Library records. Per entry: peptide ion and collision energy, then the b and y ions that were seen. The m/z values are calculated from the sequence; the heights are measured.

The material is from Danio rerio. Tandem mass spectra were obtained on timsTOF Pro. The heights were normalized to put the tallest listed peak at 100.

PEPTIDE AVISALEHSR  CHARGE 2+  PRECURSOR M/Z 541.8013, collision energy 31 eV
262.151 13 y2
284.197 24 b3
371.229 34 b4
399.210 51 y3
442.266 27 b5
528.253 31 y4
641.337 100 y5
712.374 91 y6
799.406 69 y7
821.452 15 b8
912.490 53 y8

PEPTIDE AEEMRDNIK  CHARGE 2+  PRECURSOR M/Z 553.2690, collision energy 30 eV
260.197 16 y2
330.130 26 b3
374.240 22 y3
617.271 13 b5
645.368 19 y5
732.298 32 b6
776.408 37 y6
846.341 100 b7
905.451 8 y7
959.425 36 b8
1034.494 20 y8

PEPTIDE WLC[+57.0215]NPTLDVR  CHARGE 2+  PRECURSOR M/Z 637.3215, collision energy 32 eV
274.187 50 y2
300.171 100 b2
389.214 50 y3
460.201 40 b3
502.298 9 y4
574.244 20 b4
603.346 66 y5
700.399 51 y6
814.442 9 y7
974.472 41 y8
1000.456 44 b8
1087.556 10 y9
1099.524 34 b9

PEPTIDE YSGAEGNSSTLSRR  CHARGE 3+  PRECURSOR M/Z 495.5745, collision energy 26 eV
251.103 16 b2
266.172 14 y4++
308.124 13 b3
331.220 15 y2
379.161 15 b4
403.728 7 y7++
418.252 8 y3
460.749 15 y8++
489.260 12 y9++
553.781 56 y10++
589.300 28 y11++
617.810 100 y12++
632.384 3 y5
661.326 46 y13++
719.416 7 y6
920.491 3 y8
977.512 4 y9
1106.555 17 y10

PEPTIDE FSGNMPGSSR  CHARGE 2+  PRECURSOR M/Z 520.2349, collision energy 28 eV
235.108 17 b2
262.151 26 y2
292.129 9 b3
349.183 25 y3
406.172 30 b4
406.204 15 y4
503.257 100 y5
537.213 34 b5
634.265 8 b6
634.298 27 y6
748.341 49 y7
778.319 14 b8
805.362 58 y8
892.394 36 y9

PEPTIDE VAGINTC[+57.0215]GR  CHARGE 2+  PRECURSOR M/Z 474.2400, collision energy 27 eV
228.134 19 b3
392.171 39 y3
493.219 100 y4
607.262 58 y5
720.346 16 y6
777.367 43 y7
848.404 43 y8

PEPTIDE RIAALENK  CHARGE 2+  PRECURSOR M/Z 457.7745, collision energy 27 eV
261.156 65 y2
270.192 57 b2
341.230 45 b3
390.198 69 y3
412.267 76 b4
503.282 31 y4
525.351 61 b5
654.393 100 b6
758.441 95 y7
768.436 25 b7

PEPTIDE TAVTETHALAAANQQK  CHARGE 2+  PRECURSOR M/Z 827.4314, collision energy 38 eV
272.160 32 b3
275.171 40 y2
373.208 28 b4
403.230 36 y3
502.251 17 b5
517.273 38 y4
588.310 100 y5
603.298 23 b6
659.347 40 y6
730.384 39 y7
740.357 36 b7
811.394 23 b8
843.468 26 y8
914.505 37 y9
924.479 26 b9
995.516 20 b10
1051.564 7 y10
1066.553 48 b11
1137.590 13 b12
1152.612 6 y11
1281.655 14 y12
1382.702 6 y13

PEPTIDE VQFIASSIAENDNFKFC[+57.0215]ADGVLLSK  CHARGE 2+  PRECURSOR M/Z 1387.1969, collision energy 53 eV
347.229 37 y3
375.203 26 b3
460.313 100 y4
488.287 42 b4
559.324 10 b5
559.381 19 y5
616.403 58 y6
731.430 34 y7
733.388 32 b7
802.467 34 y8
846.472 21 b8
962.498 50 y9
1046.552 23 b10

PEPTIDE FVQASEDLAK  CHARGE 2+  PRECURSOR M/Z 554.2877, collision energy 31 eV
218.150 5 y2
247.144 10 b2
331.234 22 y3
375.203 20 b3
446.240 4 b4
446.261 29 y4
575.304 22 y5
662.314 3 b6
662.336 64 y6
733.373 100 y7
777.341 2 b7
861.431 100 y8
890.425 2 b8
960.500 15 y9

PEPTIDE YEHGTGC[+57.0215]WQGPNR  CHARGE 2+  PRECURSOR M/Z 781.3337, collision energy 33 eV
293.113 23 b2
386.215 19 y3
430.172 89 b3
443.236 39 y4
487.194 18 b4
571.295 51 y5
588.241 100 b5
645.263 8 b6
757.374 29 y6
805.293 32 b7
917.405 44 y7
974.426 24 y8
991.373 59 b8
1075.474 22 y9
1119.431 23 b9
1132.495 41 y10
1269.554 10 y11

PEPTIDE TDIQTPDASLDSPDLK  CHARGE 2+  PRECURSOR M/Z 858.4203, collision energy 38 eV
217.082 44 b2
330.166 32 b3
375.224 93 y3
458.225 36 b4
472.277 53 y4
559.272 100 b5
559.309 19 y5
674.336 73 y6
771.352 54 b7
787.420 61 y7
842.389 15 b8
874.452 46 y8
945.489 32 y9
1157.568 36 y11
1258.616 15 y12
1456.644 17 b14

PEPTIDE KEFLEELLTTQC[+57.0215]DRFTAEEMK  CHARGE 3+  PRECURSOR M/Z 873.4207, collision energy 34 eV
278.153 62 y2
405.213 16 b3
407.196 57 y3
506.250 55 y8++
518.297 53 b4
536.238 26 y4
607.276 27 y5
643.779 100 y10++
647.340 47 b5
707.808 72 y11++
865.398 54 y14++
889.467 39 b7
921.940 34 y15++
986.461 14 y16++
1050.982 53 y17++
1106.533 15 b18++
1107.525 18 y18++
1171.054 81 b19++
1181.059 41 y19++
1236.575 12 b20++
1245.580 24 y20++
1515.657 12 y12

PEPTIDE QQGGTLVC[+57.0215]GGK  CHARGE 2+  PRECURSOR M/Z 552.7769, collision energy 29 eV
257.124 41 b2
261.156 11 y3
421.186 100 y4
520.255 58 y5
585.299 36 b6
633.339 28 y6
734.387 25 y7
791.408 36 y8
848.429 78 y9
976.488 41 y10